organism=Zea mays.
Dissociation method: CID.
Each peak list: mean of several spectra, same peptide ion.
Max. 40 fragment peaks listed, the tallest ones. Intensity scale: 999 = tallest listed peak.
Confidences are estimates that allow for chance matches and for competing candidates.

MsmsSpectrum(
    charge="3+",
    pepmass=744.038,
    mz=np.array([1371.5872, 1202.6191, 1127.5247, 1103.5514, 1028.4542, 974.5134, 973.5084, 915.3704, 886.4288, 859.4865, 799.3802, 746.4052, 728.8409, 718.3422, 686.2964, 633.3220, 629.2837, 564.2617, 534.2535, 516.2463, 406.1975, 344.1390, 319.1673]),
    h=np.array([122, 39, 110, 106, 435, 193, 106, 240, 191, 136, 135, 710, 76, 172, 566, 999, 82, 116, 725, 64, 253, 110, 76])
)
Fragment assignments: 319.17 y3 +GSR, 406.20 y4 +S, 534.25 y5 +Q, 633.32 y6 +V, 746.41 y7 +L, 859.49 y8 +L, 974.51 y9 +D, 1103.55 y10 +E, 1202.62 y11 +V, 915.37 b8, 1028.45 b9 +I, 1127.52 b10 +V, 564.26 b10 2+, 1371.59 b12 +ED, 686.30 b12 2+, 799.38 b14 2+ +LL, 516.25 y5-H2O, 344.14 int VED
Best hit: AIDEHYDAIVEDLLVQSGSR (99%)
Theoretical neutral mass: 2229.0913 Da
Backbone bonds with an ion: 10 of 19